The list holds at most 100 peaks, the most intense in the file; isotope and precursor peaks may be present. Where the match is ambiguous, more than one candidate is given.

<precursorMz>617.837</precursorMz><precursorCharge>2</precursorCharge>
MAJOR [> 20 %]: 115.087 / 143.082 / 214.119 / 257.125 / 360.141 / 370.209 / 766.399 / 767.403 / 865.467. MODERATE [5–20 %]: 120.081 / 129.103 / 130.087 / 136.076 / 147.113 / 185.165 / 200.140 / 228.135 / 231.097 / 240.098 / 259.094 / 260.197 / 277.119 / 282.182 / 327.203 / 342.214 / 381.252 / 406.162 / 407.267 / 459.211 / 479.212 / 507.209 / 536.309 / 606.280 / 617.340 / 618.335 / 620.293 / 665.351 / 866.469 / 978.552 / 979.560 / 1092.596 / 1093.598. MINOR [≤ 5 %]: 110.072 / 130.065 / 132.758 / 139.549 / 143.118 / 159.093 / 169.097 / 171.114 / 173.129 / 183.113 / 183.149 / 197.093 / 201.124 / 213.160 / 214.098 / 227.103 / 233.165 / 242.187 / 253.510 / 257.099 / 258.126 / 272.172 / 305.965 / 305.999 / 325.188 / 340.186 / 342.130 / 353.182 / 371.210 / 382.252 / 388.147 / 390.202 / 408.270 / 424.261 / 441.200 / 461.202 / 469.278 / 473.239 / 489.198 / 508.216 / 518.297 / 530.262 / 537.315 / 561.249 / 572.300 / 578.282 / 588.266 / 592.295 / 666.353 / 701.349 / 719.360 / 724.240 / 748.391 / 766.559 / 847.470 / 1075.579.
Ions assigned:
- 147.113: y1+ +K
- 260.197: y2+ +I
- 407.267: y3+ +F
- 536.309: y4+ +E
- 665.351: y5+ +E
- 766.399: y6+ +T
- 865.467: y7+ +V
- 978.552: y8+ +L
- 1092.596: y9+ +N
- 143.082: b1+ +(+43.01)-V
- 257.125: b2+ +N
- 370.209: b3+ +L
- 469.278: b4+ +V
- 129.103: y1-H2O+
- 130.087: y1-NH3+
- 242.187: y2-H2O+
- 518.297: y4-H2O+
- 748.391: y6-H2O+
- 240.098: b2-NH3+
- 353.182: b3-NH3+
- 115.087: a1+
- 342.214: a3+
- 173.129: int(VT-CO)
- 183.113: int(VT-H2O)
- 185.165: int(LV-CO)
- 200.140: int(NL-CO)
- 201.124: int(VT)
- 213.160: int(LV)
- 228.135: int(NL)
- 231.097: int(TE)
- 259.094: int(EE)
- 277.119: int(EF)
- 327.203: int(NLV)
- 342.130: int(TEE-H2O)
- 360.141: int(TEE)
- 390.202: int(EFI)
- 406.162: int(EEF)
- 459.211: int(VTEE)
- 507.209: int(TEEF)
- 120.081: imm F
- 258.126: b2+ isotope
- 371.210: b3+ isotope
- 408.270: y3+ isotope
- 508.216: int(TEEF) isotope
- 537.315: y4+ isotope
- 666.353: y5+ isotope
- 767.403: y6+ isotope
- 866.469: y7+ isotope
- 979.560: y8+ isotope
- 1093.598: y9+ isotope
Interpretation: (+43.01)-VNLVTEEFIK
Confidence: 80%
Other contenders: anything else [20%]
Observed mass: 1233.659 Da

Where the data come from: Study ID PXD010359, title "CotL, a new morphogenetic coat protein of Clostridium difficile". The sample was prepared from Clostridioides difficile 630. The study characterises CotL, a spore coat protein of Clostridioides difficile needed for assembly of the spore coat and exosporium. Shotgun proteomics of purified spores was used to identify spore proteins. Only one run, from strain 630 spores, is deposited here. enzyme=trypsin. Fragment spectra were generated by HCD and measured on Q Exactive HF.